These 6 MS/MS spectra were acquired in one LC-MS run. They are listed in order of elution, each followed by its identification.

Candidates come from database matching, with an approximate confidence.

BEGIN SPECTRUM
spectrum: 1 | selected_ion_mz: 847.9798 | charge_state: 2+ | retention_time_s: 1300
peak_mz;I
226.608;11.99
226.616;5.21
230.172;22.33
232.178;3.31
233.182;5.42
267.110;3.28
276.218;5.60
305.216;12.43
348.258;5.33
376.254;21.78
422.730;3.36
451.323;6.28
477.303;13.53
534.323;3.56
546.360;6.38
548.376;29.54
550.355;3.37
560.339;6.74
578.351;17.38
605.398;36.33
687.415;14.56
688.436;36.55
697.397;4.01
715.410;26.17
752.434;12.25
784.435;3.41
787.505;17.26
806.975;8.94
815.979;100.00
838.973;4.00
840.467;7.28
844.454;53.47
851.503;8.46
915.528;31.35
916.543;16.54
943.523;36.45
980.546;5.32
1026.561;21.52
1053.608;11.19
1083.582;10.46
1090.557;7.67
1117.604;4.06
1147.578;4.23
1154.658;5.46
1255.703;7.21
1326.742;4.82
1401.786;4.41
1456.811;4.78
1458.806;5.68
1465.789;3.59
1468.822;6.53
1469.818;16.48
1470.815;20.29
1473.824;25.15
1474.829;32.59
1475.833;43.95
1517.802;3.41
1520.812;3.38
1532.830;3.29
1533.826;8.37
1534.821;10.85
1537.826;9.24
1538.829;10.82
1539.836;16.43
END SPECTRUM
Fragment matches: 451.323 (y1) | 548.376 (y2) | 605.398 (y3) | 752.434 (y4) | 851.503 (y5) | 980.546 (y6) | 1117.604 (y7) | 376.254 (b1) | 477.303 (b2) | 578.351 (b3) | 715.410 (b4) | 844.454 (b5) | 422.730 (b5(2+)) | 943.523 (b6) | 1090.557 (b7) | 1147.578 (b8) | 688.436 (y4-64) | 787.505 (y5-64) | 916.543 (y6-64) | 1053.608 (y7-64) | 1154.658 (y8-64) | 1255.703 (y9-64) | 560.339 (b3-18) | 697.397 (b4-18) | 1026.561 (b7-64) | 1083.582 (b8-64) | 348.258 (a1) | 550.355 (a3) | 687.415 (a4) | 915.528 (a6) | 815.979 (precursor-64(2+)) | 838.973 (precursor-18(2+)) | 305.216 (intact tag)
Peptide candidates:
- [+304.2071]-ATTHEVM[+15.9949]GPK[+304.2071] | 99%
Molecular formula: C61[13C]14H125N15[15N]4O22S | Theoretical neutral mass: 1693.9318 Da | Explained intensity: 65%

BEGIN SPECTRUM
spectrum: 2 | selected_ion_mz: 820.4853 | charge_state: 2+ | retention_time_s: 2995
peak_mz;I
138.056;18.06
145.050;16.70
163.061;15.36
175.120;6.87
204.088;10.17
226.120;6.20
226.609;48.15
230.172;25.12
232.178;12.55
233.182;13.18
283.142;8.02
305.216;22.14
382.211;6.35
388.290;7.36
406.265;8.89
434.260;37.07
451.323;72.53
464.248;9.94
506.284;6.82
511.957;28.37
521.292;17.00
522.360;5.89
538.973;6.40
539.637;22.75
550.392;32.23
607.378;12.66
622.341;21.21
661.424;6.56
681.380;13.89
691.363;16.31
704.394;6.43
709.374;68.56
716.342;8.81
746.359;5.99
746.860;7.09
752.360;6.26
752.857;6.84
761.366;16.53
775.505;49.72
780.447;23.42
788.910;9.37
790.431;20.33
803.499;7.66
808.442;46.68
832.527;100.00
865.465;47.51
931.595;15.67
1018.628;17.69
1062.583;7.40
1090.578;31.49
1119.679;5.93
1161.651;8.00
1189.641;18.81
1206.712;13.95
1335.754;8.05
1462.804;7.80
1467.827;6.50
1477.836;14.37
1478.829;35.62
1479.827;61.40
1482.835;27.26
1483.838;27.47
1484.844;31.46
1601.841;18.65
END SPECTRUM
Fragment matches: 451.323 (y1) | 550.392 (y2) | 775.505 (y4) | 832.527 (y5) | 931.595 (y6) | 1018.628 (y7) | 1119.679 (y8) | 1206.712 (y9) | 434.260 (b1) | 521.292 (b2) | 622.341 (b3) | 709.374 (b4) | 808.442 (b5) | 865.465 (b6) | 1090.578 (b8) | 1189.641 (b9) | 661.424 (y3-17) | 691.363 (b4-18) | 790.431 (b5-18) | 406.265 (a1) | 681.380 (a4) | 780.447 (a5) | 1062.583 (a8) | 1161.651 (a9) | 226.120 (PQ internal) | 283.142 (GPQ internal) | 382.211 (VGPQ internal) | 305.216 (intact tag)
Peptide candidates:
- [+304.2071]-ESTSVGPQVK[+304.2071] | 99%
Molecular formula: C59[13C]14H124N14[15N]4O23 | Theoretical neutral mass: 1638.9438 Da | Explained intensity: 56%

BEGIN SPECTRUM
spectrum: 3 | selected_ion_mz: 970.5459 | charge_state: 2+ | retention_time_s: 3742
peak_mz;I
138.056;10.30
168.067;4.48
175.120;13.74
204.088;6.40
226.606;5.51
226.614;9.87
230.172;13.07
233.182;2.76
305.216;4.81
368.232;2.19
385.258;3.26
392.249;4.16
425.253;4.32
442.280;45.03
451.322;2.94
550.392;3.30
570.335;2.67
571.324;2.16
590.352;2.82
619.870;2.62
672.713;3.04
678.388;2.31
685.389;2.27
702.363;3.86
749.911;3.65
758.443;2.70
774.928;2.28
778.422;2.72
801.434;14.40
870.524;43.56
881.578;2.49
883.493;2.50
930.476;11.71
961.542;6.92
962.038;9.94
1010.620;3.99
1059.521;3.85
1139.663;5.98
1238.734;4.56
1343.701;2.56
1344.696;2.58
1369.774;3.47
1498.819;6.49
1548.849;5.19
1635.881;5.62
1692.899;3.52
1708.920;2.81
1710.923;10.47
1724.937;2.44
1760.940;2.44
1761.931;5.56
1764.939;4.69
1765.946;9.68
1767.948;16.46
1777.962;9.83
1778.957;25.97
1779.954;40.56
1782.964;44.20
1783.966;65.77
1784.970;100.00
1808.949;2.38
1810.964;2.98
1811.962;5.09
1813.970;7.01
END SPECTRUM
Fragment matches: 175.120 (y1) | 385.258 (y3) | 442.280 (y4) | 571.324 (y5) | 702.363 (y6) | 801.434 (y7) | 930.476 (y8) | 1059.521 (y9) | 1548.849 (y11) | 774.928 (y11(2+)) | 392.249 (b1) | 881.578 (b3) | 1010.620 (b4) | 1139.663 (b5) | 1238.734 (b6) | 619.870 (b6(2+)) | 1369.774 (b7) | 685.389 (b7(2+)) | 1498.819 (b8) | 749.911 (b8(2+)) | 778.422 (b9(2+)) | 883.493 (b11(2+)) | 368.232 (y3-17) | 425.253 (y4-17) | 961.542 (precursor-18(2+)) | 962.038 (precursor-17(2+)) | 305.216 (intact tag)
Peptide candidates:
- [+304.2071]-SGK[+304.2071]EEVMEGPLR | 99%
Molecular formula: C71[13C]14H144N18[15N]4O26S | Theoretical neutral mass: 1939.0694 Da | Explained intensity: 27%

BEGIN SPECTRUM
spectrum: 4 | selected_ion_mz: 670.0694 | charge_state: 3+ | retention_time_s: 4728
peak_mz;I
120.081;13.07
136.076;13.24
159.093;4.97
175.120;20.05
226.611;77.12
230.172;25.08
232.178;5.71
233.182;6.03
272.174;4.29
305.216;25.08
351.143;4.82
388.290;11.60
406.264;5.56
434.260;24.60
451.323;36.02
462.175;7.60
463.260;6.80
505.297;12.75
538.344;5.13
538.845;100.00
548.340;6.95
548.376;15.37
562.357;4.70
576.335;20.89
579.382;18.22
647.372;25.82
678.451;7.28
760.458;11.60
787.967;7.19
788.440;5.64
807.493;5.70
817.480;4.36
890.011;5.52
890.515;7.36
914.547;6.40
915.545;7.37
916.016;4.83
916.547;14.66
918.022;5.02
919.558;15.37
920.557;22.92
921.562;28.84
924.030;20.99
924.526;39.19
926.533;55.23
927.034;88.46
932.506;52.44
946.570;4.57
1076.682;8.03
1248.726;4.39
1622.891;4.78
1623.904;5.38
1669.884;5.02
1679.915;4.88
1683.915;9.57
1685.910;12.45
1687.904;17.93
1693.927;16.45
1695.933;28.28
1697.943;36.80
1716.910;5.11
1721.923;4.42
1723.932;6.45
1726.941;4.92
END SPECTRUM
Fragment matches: 451.323 (y1) | 579.382 (y2) | 678.451 (y3) | 807.493 (y4) | 1076.682 (y6) | 538.845 (y6(2+)) | 1248.726 (y8) | 787.967 (y12(2+)) | 434.260 (b1) | 505.297 (b2) | 576.335 (b3) | 647.372 (b4) | 760.458 (b5) | 817.480 (b6) | 932.506 (b7) | 562.357 (y2-17) | 946.570 (y5-17) | 406.264 (a1) | 548.340 (a3) | 305.216 (intact tag)
Peptide candidates:
- [+304.2071]-EAAALGDIREVQK[+304.2071] | 90%
Molecular formula: C75[13C]14H152N20[15N]4O27 | Theoretical neutral mass: 2007.1610 Da | Explained intensity: 35%

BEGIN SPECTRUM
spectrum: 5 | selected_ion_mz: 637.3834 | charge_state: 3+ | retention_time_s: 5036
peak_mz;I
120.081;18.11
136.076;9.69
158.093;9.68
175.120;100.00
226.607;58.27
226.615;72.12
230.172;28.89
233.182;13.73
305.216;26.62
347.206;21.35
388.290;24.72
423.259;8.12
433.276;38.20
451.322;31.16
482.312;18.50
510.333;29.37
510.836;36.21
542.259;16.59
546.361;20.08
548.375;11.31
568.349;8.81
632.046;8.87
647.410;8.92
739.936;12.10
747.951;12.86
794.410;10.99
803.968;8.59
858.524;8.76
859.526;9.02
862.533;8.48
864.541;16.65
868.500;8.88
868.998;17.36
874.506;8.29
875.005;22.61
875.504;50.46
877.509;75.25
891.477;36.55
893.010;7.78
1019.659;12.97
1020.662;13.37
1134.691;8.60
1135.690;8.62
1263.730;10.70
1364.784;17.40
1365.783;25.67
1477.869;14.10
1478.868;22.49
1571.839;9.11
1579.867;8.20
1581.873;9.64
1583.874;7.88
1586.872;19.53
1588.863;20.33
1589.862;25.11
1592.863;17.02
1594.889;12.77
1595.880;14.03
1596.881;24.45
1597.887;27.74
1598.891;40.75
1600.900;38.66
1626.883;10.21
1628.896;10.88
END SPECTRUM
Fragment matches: 175.120 (y1) | 1019.659 (y6) | 510.333 (y6(2+)) | 1134.691 (y7) | 1263.730 (y8) | 1364.784 (y9) | 1477.869 (y10) | 433.276 (b1) | 546.361 (b2) | 647.410 (b3) | 891.477 (b5) | 158.093 (y1-17) | 305.216 (intact tag) | 510.836 (y6(2+)+i) | 1020.662 (y6+i) | 1135.690 (y7+i) | 1365.783 (y9+i) | 1478.868 (y10+i)
Peptide candidates:
- [+304.2071]-QLTEDVAK[+304.2071]LER | 99%
Molecular formula: C71[13C]14H146N18[15N]4O26 | Theoretical neutral mass: 1909.1130 Da | Explained intensity: 32%

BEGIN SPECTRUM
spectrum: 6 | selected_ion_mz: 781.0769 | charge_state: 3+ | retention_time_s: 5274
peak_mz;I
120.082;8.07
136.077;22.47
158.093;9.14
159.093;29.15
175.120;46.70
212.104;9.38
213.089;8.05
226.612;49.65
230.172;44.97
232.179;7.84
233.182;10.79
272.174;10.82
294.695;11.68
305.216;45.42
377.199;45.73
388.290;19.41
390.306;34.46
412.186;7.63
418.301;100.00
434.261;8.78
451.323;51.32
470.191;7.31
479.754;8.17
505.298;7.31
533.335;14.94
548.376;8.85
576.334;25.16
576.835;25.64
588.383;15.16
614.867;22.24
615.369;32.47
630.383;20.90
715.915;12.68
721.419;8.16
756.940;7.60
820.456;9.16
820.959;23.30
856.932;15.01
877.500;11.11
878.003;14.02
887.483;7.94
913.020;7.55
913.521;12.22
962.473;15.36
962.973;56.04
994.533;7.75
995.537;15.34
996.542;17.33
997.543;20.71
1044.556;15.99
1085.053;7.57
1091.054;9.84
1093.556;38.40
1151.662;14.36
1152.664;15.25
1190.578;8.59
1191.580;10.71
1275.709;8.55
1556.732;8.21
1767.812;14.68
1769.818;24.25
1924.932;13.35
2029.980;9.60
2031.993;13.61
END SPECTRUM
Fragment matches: 175.120 (y1) | 377.199 (y3) | 1151.662 (y8) | 576.334 (y8(2+)) | 962.473 (y15(2+)) | 418.301 (b1) | 630.383 (b3) | 887.483 (b5) | 1190.578 (b8) | 158.093 (y1-17) | 390.306 (a1) | 470.191 (PDQE internal) | 305.216 (intact tag) | 576.835 (y8(2+)+i) | 1152.664 (y8+i) | 1191.580 (b8+i)
Peptide candidates:
- [+304.2071]-LPDQEMGDGK[+304.2071]GLDMAR | 90%
Molecular formula: C86[13C]14H167N23[15N]4O32S2 | Theoretical neutral mass: 2340.2063 Da | Explained intensity: 35%

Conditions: Source organism: Mus musculus. The study examines how protein solubility changes in mouse neocortex during aging, profiling the insoluble proteome (insolubilome) as a readout of proteostasis. Neocortex tissue fractions from mice of different ages were labelled with 18-plex TMT, pooled and fractionated, so every run contains all conditions. Neocortex tissue fractions run on short gels, in-gel trypsin digestion, TMT 18-plex labelling, pooling, basic pH reverse phase fractionation, nano C18 LC-MS/MS (90 min gradient) in data-dependent HCD mode on an Orbitrap. Sample conditions: run type: fraction series; material: neocortex; fraction: basic pH fraction 64. Peptides were produced with trypsin as the protease. Mass spectrometer: Orbitrap Exploris 480. Fragmentation method: HCD.